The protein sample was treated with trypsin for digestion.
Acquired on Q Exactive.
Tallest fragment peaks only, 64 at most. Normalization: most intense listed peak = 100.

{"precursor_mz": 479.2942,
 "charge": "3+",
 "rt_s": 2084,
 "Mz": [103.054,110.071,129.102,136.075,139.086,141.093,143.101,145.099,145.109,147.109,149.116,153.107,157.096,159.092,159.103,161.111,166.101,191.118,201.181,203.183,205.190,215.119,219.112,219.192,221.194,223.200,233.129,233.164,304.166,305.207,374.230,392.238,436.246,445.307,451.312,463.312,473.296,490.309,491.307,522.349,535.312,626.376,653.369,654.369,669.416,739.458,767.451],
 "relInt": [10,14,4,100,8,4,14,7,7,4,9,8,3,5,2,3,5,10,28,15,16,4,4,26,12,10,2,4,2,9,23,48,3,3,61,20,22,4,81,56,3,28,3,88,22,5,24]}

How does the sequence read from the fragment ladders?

Converting the precursor at m/z 479.2942 (3+) to neutral mass gives 1434.861 Da.

The y ions, taken from the C-terminus, build up from water plus a proton (19.018):
y1 451.312: +432.294 = K(+304.21)
y2 522.349: +71.037 = A
y3 669.416: +147.067 = F
The gap from the last y ion to the whole peptide (MH+) is 766.45, which corresponds to a gap, not read here

b series, read from the N-terminus, beginning at a proton (1.007):
b1 392.238: +391.231 = S with the terminal +304.21
b2 491.307: +99.069 = V
b3 654.369: +163.062 = Y
b4 767.451: +113.082 = L/I
Last b -> MH+ - H2O (whole peptide): 650.41 = a gap, not read here

The peptide that matches is (+304.21)-SVYIFAK(+304.21), with a calculated mass of 1434.870 Da. Telling L from I takes more than these masses.

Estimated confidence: very high, 99%
Peak assignments: 136.075: Y immonium, 219.112: int FA, 305.207: cleaved tag, 392.238: b1, 451.312: y1, 463.312: a2, 491.307: b2, 522.349: y2, 626.376: a3, 654.369: b3, 669.416: y3, 739.458: a4, 767.451: b4